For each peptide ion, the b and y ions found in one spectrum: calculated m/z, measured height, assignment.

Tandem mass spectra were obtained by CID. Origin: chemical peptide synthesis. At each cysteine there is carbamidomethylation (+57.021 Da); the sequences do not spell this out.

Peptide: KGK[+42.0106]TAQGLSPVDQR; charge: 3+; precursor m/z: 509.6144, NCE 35
303.178	250 = y2;
307.666	480 = y5++;
328.690	30 = b6++;
351.182	340 = y6++;
356.229	20 = b3;
357.201	30 = b7++;
407.725	20 = y7++;
413.743	270 = b8++;
418.204	60 = y3;
436.235	40 = y8++;
457.277	999 = b4;
500.265	60 = y9++;
517.273	40 = y4;
528.314	40 = b5;
555.319	30 = b11++;
586.307	10 = y11++;
612.833	70 = b12++;
614.326	719 = y5;
656.373	50 = b6;
676.862	20 = b13++;
699.870	20 = y13++;
701.358	360 = y6;
713.394	70 = b7;
826.478	160 = b8;
871.463	30 = y8;
913.510	180 = b9

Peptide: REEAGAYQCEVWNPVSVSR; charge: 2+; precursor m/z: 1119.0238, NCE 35
415.194	208 = b3;
448.251	83 = y4;
486.231	42 = b4;
543.252	42 = b5;
586.807	83 = y10++;
597.746	42 = b10++;
614.289	125 = b6;
644.373	541 = y6;
740.320	83 = b12++;
758.416	208 = y7;
777.353	166 = b7;
797.341	83 = b13++;
845.868	83 = b14++;
905.411	333 = b8;
944.495	375 = y8;
1043.563	958 = y9;
1065.442	375 = b9;
1172.606	166 = y10;
1194.484	874 = b10;
1293.553	458 = b11;
1332.636	291 = y11;
1460.695	166 = y12;
1479.632	458 = b12;
1593.675	999 = b13;
1623.758	208 = y13;
1694.796	125 = y14;
1751.817	166 = y15;
1789.796	208 = b15;
1822.854	500 = y16;
1876.828	83 = b16;
1951.897	208 = y17;
1975.897	83 = b17

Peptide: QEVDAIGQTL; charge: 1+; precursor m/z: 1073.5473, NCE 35
357.177	105 = b3;
361.208	18 = y3;
418.230	35 = y4;
472.204	70 = b4;
531.314	315 = y5;
543.241	210 = b5;
602.351	245 = y6;
656.325	876 = b6;
713.346	245 = b7;
717.378	263 = y7;
816.446	210 = y8;
841.405	981 = b8;
942.453	999 = b9

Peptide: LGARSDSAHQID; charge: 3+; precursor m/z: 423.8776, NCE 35
134.045	80 = y1;
171.113	40 = b2;
247.129	30 = y2;
300.659	50 = b6++;
335.661	20 = y6++;
344.175	20 = b7++;
375.187	20 = y3;
379.693	100 = b8++;
448.223	50 = b9++;
512.246	619 = y4;
514.741	20 = y9++;
550.260	210 = y10++;
568.794	999 = b11++;
578.771	649 = y11++;
583.283	20 = y5;
600.310	10 = b6;
670.315	30 = y6

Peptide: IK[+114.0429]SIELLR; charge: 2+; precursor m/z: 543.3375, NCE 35
175.119	30 = y1;
288.203	40 = y2;
356.229	150 = b2;
401.287	90 = y3;
443.261	90 = b3;
486.795	350 = y7++;
530.330	100 = y4;
556.345	20 = b4;
643.414	160 = y5;
685.388	40 = b5;
730.446	999 = y6;
798.472	30 = b6;
911.556	40 = b7;
972.584	30 = y7

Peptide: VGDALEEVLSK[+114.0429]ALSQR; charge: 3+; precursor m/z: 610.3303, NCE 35
175.119	20 = y1;
272.124	150 = b3;
303.178	110 = y2;
343.161	120 = b4;
390.210	729 = y3;
408.738	150 = y6++;
452.254	320 = y7++;
456.245	210 = b5;
503.294	539 = y4;
508.796	320 = y8++;
558.330	240 = y9++;
574.331	450 = y5;
585.288	120 = b6;
622.852	180 = y10++;
628.330	60 = b11++;
663.849	70 = b12++;
687.373	769 = y11++;
714.330	130 = b7;
720.391	100 = b13++;
743.915	649 = y12++;
763.907	40 = b14++;
779.433	709 = y13++;
813.399	210 = b8;
816.469	70 = y6;
827.936	100 = b15++;
836.947	799 = y14++;
865.458	999 = y15++;
903.501	120 = y7;
926.483	210 = b9;
1013.515	30 = b10;
1016.585	60 = y8;
1115.653	10 = y9

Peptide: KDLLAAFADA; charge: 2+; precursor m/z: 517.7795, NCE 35
205.082	260 = y2;
244.129	30 = b2;
276.119	310 = y3;
357.213	70 = b3;
380.224	90 = b7++;
415.742	140 = b8++;
423.187	699 = y4;
470.297	410 = b4;
473.256	969 = b9++;
494.225	669 = y5;
541.334	769 = b5;
565.262	300 = y6;
612.372	999 = b6;
678.346	70 = y7;
759.440	989 = b7;
791.430	20 = y8;
830.477	679 = b8;
945.504	230 = b9

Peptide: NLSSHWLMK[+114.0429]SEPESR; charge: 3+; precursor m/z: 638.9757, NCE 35
228.134	50 = b2;
244.627	30 = y4++;
262.151	120 = y2;
315.166	10 = b3;
391.194	10 = y3;
473.733	160 = y7++;
485.234	10 = b8++;
488.246	939 = y4;
539.257	190 = b5;
595.795	40 = y9++;
606.303	250 = b9++;
617.289	200 = y5;
649.819	30 = b10++;
688.835	50 = y10++;
704.321	320 = y6;
714.340	440 = b11++;
725.337	40 = b6;
757.364	40 = y11++;
800.880	90 = y12++;
827.388	90 = b13++;
838.421	190 = b7;
844.396	999 = y13++;
870.904	10 = b14++;
900.939	10 = y14++;
946.459	50 = y7;
969.461	230 = b8;
1077.499	20 = y8

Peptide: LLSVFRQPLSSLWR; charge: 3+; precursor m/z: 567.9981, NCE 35
227.175	80 = b2;
314.207	10 = b3;
361.198	20 = y2;
413.276	10 = b4;
422.756	10 = b7++;
429.745	50 = y7++;
471.282	20 = b8++;
474.282	10 = y3;
527.824	40 = b9++;
561.314	20 = y4;
645.359	220 = y10++;
648.346	110 = y5;
694.893	70 = y11++;
738.410	999 = y12++;
794.952	20 = y13++;
844.504	20 = b7;
858.483	30 = y7

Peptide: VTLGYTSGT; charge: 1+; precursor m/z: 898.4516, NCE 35
314.207	20 = b3;
365.167	80 = y4;
371.229	30 = b4;
528.230	330 = y5;
534.292	330 = b5;
585.251	460 = y6;
635.340	370 = b6;
698.336	929 = y7;
722.372	599 = b7;
779.393	999 = b8;
799.383	60 = y8

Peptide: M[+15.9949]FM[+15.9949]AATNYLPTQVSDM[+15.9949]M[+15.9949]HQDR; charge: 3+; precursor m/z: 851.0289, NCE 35
278.135	10 = y4++;
290.146	20 = y2;
295.111	110 = b2;
418.204	40 = y3;
425.171	60 = y6++;
442.146	150 = b3;
482.684	10 = y7++;
513.184	110 = b4;
526.200	50 = y8++;
555.263	20 = y4;
575.734	50 = y9++;
584.221	160 = b5;
639.764	20 = y10++;
685.268	50 = b6;
690.288	30 = y11++;
702.299	40 = y5;
738.814	609 = y12++;
795.356	300 = y13++;
799.311	110 = b7;
876.888	190 = y14++;
933.909	320 = y15++;
962.375	70 = b8;
964.361	40 = y7;
984.433	999 = y16++;
1019.951	559 = y17++;
1051.393	70 = y8;
1055.470	689 = y18++;
1067.441	20 = b18++;
1075.459	100 = b9;
1128.988	589 = y19++;
1131.470	60 = b19++;
1150.462	20 = y9;
1172.511	30 = b10;
1202.522	40 = y20++;
1273.559	10 = b11;
1476.621	60 = y12;
1500.686	20 = b13;
1702.745	10 = b15

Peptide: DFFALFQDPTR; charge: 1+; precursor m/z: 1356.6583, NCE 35
481.208	10 = b4;
488.246	10 = y4;
594.292	30 = b5;
741.361	20 = b6;
763.373	10 = y6;
876.457	20 = y7;
947.495	20 = y8;
984.446	20 = b8;
1094.563	30 = y9;
1241.631	999 = y10